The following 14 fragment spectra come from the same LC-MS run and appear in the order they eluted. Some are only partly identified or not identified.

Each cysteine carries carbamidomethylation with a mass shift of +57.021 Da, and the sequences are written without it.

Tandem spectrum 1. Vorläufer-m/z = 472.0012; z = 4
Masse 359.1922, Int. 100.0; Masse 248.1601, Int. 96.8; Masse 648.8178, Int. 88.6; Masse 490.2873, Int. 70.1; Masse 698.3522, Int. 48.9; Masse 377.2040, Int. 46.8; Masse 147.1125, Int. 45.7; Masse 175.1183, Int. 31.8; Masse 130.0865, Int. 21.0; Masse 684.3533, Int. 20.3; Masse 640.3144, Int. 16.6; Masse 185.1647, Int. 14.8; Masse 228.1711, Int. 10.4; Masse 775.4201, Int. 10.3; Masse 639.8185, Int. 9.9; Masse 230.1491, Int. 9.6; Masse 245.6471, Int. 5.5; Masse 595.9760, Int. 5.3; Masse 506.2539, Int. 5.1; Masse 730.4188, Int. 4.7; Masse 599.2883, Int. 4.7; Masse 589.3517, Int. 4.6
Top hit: VKQYKNPHN[Deamidated]GEVIETK
Reliability: 0.75
Could also be: VKQYKN[Deamidated]PHNGEVIETK 0.15; VKQ[Deamidated]YKNPHNGEVIETK 0.05
Marked peaks (top candidate): y1-NH3 130.09, y1 147.11, b2 228.17, y2-H2O 230.15, y4++ 245.65, y2 248.16, y3-H2O 359.19, y3 377.20, y4 490.29, y5 589.35, y15+++ 595.98, b11-H2O++ 639.82, b11-NH3++ 640.31, b11++ 648.82, b12++ 698.35, y7 775.42

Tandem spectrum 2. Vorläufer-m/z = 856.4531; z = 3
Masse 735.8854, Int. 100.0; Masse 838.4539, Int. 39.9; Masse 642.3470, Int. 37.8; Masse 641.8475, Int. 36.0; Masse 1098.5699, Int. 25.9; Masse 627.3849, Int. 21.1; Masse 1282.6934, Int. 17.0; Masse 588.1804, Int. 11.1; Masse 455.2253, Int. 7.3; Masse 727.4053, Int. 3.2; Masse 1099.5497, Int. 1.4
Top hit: no confident match

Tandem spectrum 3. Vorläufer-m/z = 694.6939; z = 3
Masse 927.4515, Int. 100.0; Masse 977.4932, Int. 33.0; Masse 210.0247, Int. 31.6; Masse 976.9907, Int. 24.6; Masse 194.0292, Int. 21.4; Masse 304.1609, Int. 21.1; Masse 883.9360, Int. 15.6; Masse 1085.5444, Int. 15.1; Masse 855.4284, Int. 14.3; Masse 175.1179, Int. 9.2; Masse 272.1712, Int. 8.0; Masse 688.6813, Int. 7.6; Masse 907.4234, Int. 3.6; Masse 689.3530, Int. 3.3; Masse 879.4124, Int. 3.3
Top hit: KVSGPGEAPRWEIFTHGGR with an M+1 precursor
Reliability: 0.90
Could also be: none
Chemical formula: C93H141N29O26; Monoisotopic mass: 2080.0603 Da; Intensity explained: 66%; Protein: Imidazole glycerol phosphate synthase subunit HisF (hisF, Q88R41)
Marked peaks: y1 175.12, precursor-NH3+++ 688.68, y15++ 855.43, y16++ 883.94, y17++ 927.45, y18++ 976.99, y18++ 13C 977.49

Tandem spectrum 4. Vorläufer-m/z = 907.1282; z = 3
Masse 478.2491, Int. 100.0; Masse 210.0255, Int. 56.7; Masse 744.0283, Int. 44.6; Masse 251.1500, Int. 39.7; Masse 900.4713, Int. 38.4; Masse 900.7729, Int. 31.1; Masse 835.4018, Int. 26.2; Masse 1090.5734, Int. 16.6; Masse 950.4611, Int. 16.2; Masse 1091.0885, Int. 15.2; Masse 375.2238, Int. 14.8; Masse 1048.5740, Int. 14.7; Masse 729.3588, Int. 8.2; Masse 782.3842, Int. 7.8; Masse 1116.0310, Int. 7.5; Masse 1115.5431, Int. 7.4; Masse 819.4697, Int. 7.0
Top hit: RRGEDIIDLSMGNPDGATPPHIVEK with an M+2 precursor
Reliability: 0.90
Could also be: none
Chemical formula: C115H189N35O39S; Monoisotopic mass: 2716.3603 Da; Intensity explained: 55%; Protein: Aminotransferase (alaC, Q88PN2)
Marked peaks: int HI 251.15, y3 375.22, b8++ 478.25, b13++ 729.36, y7 819.47, b15++ 835.40, precursor-NH3+++ 900.77, y10 1048.57, b21++ 1115.54

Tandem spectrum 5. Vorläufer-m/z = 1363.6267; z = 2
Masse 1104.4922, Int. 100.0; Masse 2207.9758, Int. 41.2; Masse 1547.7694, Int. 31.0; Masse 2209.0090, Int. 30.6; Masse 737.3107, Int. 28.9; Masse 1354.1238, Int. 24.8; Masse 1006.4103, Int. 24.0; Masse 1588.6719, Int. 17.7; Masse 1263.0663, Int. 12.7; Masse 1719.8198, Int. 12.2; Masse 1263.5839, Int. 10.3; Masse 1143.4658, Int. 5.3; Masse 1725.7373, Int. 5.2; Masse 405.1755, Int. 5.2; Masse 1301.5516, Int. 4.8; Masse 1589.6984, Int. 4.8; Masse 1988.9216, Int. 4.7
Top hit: AEGFLPGGASLHGVMSAHGPDAETCEK with an M+1 precursor
Reliability: 0.90
Could also be: none
Chemical formula: C115H177N33O40S2; Monoisotopic mass: 2724.2272 Da; Intensity explained: 78%; Protein: Homogentisate 1,2-dioxygenase (hmgA, Q88E47)
Marked peaks: b4 405.18, y6 737.31, y9 1006.41, y22++ 1104.49, y10 1143.47, y25++ 1263.07, precursor-H2O++ 1354.12, y15 1588.67, b18 1719.82, y16 1725.74, b21 1988.92, y22 2207.98

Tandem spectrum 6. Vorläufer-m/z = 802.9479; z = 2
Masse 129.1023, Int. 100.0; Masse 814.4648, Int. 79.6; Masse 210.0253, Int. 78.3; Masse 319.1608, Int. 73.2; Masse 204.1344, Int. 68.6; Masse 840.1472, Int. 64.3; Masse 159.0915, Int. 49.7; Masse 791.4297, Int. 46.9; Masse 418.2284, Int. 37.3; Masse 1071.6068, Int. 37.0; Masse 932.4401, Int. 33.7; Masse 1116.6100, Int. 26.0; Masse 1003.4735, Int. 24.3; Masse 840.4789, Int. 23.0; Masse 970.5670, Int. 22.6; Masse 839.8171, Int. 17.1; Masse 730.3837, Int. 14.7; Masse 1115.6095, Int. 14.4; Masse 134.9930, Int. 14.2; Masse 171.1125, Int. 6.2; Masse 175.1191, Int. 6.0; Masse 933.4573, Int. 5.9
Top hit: KYEITGVPSLVVN[Deamidated]GK
Reliability: 0.90
Could also be: none
Chemical formula: C73H121N17O23; Monoisotopic mass: 1603.8821 Da; Precursor error: -0.5 ppm; Intensity explained: 57%; Protein: Thiol:disulfide interchange protein (dsbA, Q88RK2)
Marked peaks: y1-H2O 129.10, y2 204.13, y3 319.16, y4 418.23, y14-NH3++ 730.38, b7 791.43, y8 814.46, y10 970.57, y11 1071.61

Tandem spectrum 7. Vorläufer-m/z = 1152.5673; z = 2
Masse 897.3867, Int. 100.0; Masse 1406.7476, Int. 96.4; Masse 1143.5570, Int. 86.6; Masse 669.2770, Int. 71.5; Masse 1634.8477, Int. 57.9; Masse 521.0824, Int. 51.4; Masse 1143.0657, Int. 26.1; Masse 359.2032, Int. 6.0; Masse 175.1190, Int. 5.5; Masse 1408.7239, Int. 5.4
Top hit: MREHDIDMLTLGQYLQPSR with an M+1 precursor
Reliability: 0.60
Could also be: none of these 0.40
Marked peaks: y1 175.12, y3 359.20, b5 669.28, b7 897.39, precursor-H2O++ 1143.07, precursor-NH3++ 1143.56, y12 1406.75, y14 1634.85

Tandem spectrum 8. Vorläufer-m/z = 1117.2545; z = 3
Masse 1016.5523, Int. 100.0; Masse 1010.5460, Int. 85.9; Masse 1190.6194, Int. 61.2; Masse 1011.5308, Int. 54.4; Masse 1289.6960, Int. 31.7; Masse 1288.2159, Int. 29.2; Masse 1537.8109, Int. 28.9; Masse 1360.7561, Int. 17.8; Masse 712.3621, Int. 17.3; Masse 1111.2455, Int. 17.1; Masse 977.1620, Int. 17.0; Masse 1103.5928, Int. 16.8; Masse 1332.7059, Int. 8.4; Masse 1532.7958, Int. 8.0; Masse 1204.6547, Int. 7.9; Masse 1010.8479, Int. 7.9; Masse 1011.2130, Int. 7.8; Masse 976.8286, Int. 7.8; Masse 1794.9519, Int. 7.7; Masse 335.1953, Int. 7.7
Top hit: WDPHTHPIVTELKGTVTFVGMEENITIKR with an M+1 precursor
Reliability: 0.60
Could also be: none of these 0.40
Marked peaks: y27+++ 1016.55, precursor-NH3+++ 1111.25, y10 1190.62, y23++ 1288.22, y11 1289.70, y13 1537.81, y16 1794.95

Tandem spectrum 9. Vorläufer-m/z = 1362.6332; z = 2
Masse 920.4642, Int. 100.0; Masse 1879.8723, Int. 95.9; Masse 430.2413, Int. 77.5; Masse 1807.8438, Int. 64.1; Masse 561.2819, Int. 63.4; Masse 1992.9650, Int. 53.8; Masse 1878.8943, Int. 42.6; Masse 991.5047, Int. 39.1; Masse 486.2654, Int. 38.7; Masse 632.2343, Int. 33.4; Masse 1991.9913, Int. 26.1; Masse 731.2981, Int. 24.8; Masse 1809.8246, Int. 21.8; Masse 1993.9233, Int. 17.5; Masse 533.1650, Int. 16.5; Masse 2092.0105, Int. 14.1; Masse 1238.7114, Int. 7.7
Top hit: CGDAEVVIAGGQENMSLAPYVMPSAR with an M+2 precursor
Reliability: 0.75
Could also be: CGDAEVVIAGGQEN[Deamidated]MSLAPYVMPSAR with an M+1 precursor 0.10; none of these 0.15
Protein: Acetyl-CoA acetyltransferase (yqeF, Q88E32)
Marked peaks (top candidate): y4 430.24, b5 533.17, y5 561.28, b6 632.23, b7 731.30, y8 920.46, y9 991.50, y17 1807.84, y18 1878.89, y19 1991.99

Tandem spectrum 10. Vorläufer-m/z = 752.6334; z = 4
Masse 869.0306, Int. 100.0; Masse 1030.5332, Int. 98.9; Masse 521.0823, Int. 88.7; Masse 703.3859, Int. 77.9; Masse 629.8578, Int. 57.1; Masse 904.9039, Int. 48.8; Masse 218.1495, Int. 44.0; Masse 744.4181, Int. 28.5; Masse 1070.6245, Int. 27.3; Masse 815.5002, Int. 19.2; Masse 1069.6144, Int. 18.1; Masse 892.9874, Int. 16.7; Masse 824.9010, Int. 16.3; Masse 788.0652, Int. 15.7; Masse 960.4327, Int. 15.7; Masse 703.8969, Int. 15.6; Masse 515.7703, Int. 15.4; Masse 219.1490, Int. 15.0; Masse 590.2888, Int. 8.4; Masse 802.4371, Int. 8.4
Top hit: SRNSYIQQSSDIQAAGGLVPMVIEQSAR with an M+2 precursor
Reliability: 0.55
Could also be: none of these 0.45
Marked peaks: y9++ 515.77, y5 590.29, y7 802.44, y9 1030.53

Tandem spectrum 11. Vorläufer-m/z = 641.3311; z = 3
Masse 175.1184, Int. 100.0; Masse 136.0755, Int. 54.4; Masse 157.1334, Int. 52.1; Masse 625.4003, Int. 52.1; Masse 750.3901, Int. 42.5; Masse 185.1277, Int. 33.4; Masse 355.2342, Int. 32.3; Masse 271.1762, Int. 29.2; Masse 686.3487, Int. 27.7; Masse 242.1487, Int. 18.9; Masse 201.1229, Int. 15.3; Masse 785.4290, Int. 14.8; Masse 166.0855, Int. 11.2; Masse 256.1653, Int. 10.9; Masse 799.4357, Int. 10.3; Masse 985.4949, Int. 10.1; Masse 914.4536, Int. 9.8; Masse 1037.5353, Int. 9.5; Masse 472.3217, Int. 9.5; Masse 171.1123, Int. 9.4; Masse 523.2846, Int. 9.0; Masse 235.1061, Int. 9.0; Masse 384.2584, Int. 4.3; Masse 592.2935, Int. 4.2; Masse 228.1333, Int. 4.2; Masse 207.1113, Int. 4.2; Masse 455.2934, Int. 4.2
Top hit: FSYLGGLPTAEVYAAAYK with an M+1 precursor
Reliability: 0.90
Could also be: none
Chemical formula: C92H133N19O26; Monoisotopic mass: 1919.9669 Da; Intensity explained: 22%; Protein: 5-dehydro-4-deoxyglucarate dehydratase (PP_3599, Q88GW8)
Marked peaks: immonium Y 136.08, a2 207.11, int LGG 228.13, b2 235.11, y5 523.28, y11++ 592.29, y6 686.35, y8 914.45, y9 985.49

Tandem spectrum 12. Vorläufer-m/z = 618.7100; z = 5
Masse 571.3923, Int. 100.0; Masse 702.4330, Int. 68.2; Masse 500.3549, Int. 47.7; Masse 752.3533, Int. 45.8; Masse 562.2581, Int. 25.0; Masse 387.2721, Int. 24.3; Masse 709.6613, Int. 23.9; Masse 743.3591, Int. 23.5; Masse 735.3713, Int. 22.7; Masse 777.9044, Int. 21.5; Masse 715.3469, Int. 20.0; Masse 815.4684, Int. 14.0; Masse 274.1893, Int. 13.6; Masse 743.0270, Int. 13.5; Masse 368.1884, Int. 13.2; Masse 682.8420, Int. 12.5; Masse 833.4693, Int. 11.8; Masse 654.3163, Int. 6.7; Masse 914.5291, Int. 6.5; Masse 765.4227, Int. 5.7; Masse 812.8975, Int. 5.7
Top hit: HGAYLIEHSDLAGFSREDQQMMALLVR with an M+2 precursor
Reliability: 0.65
Could also be: HGAYLIEHSDLAGFSRDEQQMMALLVR with an M+2 precursor 0.25
Marked peaks (top candidate): y2 274.19, y3 387.27, y4 500.35, b10++ 562.26, y5 571.39, b12++ 654.32, b13++ 682.84, y6 702.43, b19+++ 709.66, b20+++ 752.35, y7 833.47

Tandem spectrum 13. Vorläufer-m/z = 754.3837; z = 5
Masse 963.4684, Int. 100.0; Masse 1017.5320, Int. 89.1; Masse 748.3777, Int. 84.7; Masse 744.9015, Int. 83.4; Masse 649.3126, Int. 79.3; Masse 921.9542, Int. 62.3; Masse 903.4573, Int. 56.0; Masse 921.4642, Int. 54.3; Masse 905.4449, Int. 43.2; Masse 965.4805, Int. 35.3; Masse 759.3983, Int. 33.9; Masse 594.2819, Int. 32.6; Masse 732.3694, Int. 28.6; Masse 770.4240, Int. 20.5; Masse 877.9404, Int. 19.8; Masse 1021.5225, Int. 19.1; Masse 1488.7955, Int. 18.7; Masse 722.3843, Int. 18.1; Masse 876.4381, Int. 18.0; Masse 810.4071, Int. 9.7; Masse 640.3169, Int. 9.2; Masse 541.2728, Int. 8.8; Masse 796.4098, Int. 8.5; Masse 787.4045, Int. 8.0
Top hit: GWKPGNPLDPQTTVGALVDTQQMNTVLSYIEAGHK with an M+2 precursor
Reliability: 0.50
Could also be: GWKPGNPLDPQTTVGALVDTQQMN[Deamidated]TVLSYIEAGHK with an M+1 precursor 0.10; none of these 0.40
Marked peaks (top candidate): y5 541.27, b6 640.32, b16++ 810.41, b9 965.48, y9 1017.53

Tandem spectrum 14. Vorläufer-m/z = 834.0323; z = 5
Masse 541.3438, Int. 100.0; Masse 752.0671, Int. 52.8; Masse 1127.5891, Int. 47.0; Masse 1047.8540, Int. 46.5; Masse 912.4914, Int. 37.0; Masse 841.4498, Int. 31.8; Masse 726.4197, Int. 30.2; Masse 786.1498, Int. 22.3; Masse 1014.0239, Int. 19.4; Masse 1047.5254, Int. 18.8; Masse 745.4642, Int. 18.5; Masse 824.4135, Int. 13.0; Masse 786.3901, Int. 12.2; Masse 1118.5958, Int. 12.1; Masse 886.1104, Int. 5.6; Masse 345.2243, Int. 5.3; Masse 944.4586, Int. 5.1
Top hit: LPTPFATFTMHGFLDEATGREHVVLSLGDIADGQPVLGR with an M+1 precursor
Reliability: 0.60
Could also be: none of these 0.40
Marked peaks: y3 345.22, y5 541.34, y7 726.42, y8-NH3 824.41, y8 841.45, y9 912.49, b29+++ 1047.53, b29+++ 13C 1047.85

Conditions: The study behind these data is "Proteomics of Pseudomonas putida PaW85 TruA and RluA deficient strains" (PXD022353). The sample is from Pseudomonas putida KT2440. Experimental condition: strain: PaW85 (KT2440 isogenic); material: whole cells; genotype: truA deletion; medium: M9 glucose + casamino acids; time: mid-log phase. The protease used was trypsin. The mass spectrometer was LTQ Orbitrap XL.